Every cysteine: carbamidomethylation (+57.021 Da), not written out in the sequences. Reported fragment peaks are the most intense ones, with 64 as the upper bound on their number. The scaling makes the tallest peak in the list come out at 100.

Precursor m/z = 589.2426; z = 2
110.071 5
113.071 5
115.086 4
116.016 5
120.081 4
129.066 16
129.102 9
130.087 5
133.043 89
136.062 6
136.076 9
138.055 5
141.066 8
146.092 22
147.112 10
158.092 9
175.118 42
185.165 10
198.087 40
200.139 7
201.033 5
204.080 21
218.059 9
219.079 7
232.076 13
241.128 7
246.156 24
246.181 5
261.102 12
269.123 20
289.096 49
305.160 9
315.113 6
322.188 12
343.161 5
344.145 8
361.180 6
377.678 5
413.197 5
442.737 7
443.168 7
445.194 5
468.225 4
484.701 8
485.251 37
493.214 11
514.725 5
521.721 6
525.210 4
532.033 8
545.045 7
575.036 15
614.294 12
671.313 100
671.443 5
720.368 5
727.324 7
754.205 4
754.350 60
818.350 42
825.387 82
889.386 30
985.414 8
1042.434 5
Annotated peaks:
  147.11 y1 +K
  818.35 y6
  889.39 y7 +A
  445.19 y7++
  525.21 y8++ +C
  289.10 b2 +QC
  129.10 y1-H2O
  130.09 y1-NH3
  261.10 a2
  133.04 imm(C(cam))
  136.08 imm(Y)
Proposed peptide: QCAYYQCGK
Certainty: fairly confident
Monoisotopic mass: 1176.4692 Da; Precursor mass error: +1.2 ppm; Explained intensity: 26%; Cleavages seen: 4 of 8; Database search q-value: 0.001

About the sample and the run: The digestion used trypsin. Measured on Q Exactive (HCD).